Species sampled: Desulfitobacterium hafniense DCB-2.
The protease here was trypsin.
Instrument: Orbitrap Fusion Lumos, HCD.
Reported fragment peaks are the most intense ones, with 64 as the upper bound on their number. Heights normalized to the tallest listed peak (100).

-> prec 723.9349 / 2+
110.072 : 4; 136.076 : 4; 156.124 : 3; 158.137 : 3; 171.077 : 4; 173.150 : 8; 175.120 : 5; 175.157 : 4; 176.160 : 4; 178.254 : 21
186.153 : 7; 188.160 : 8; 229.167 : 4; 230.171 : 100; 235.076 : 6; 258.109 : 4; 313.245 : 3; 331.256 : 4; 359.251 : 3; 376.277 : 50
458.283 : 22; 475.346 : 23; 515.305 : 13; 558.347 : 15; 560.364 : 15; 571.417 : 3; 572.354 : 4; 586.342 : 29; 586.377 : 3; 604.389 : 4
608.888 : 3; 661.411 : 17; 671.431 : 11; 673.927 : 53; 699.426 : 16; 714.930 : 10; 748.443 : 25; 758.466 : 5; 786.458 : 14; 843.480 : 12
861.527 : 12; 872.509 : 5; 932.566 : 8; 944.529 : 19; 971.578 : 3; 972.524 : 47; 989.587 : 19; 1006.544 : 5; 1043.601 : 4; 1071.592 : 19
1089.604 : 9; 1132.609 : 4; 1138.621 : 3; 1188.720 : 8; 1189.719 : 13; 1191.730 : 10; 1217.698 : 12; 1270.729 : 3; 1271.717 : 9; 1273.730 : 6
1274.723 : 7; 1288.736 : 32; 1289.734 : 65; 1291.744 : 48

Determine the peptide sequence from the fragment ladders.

The precursor has m/z 723.9349 and charge 2+, which gives a neutral mass of 1445.855 Da.

y series, C-terminal end first, starting from the mass of water plus a proton (19.018):
y1 376.277: +357.259 = K(+229.16)
y2 475.346: +99.069 = V
y3 604.389: +129.043 = E
y4 661.411: +57.022 = G
y5 748.443: +87.032 = S
y6 861.527: +113.084 = L/I
y7 932.566: +71.039 = A
y8 989.587: +57.021 = G
Spacing between the final y ion and MH+: 457.28 = a gap that may be D + L/I, or E + V, or M + P, after taking off the terminal +229.16 (this step gives no order)

b ions in order from the N-terminus, measured from a proton (1.007):
b ion 458.283: +457.276 = a gap that may be D + L/I, or E + V, or M + P, after taking off the terminal +229.16 (this step gives no order)
b ion 515.305: +57.022 = G
b ion 586.342: +71.037 = A
b ion 699.426: +113.084 = L/I
b ion 786.458: +87.032 = S
b ion 843.480: +57.022 = G
b ion 972.524: +129.044 = E
b ion 1071.592: +99.068 = V
MH+ minus water minus the last b ion: 357.26 = K(+229.16)

What the steps support is <457.276>GALSGEVK(tmt); they leave the rest open. Leu and Ile weigh the same, so both are written L.

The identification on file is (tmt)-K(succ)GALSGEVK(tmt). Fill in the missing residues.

457.276 Da is (tmt)-K(succ), whose residues add up to 457.274.
Whole peptide: calculated 1445.850 Da, measured 1445.855.

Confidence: fairly confident, 90%
Peak annotations: 230.171 = cleaved tag, 359.251 = y1-NH3, 376.277 = y1, 458.283 = b1, 475.346 = y2, 515.305 = b2, 558.347 = a3, 586.342 = b3, 586.377 = y3-H2O, 604.389 = y3, 661.411 = y4, 671.431 = a4, 699.426 = b4, 714.930 = parent-H2O 2+, 748.443 = y5, 758.466 = a5, 786.458 = b5, 843.480 = b6, 861.527 = y6, 932.566 = y7, 944.529 = a7, 971.578 = y8-H2O, 972.524 = b7, 989.587 = y8, 1043.601 = a8, 1071.592 = b8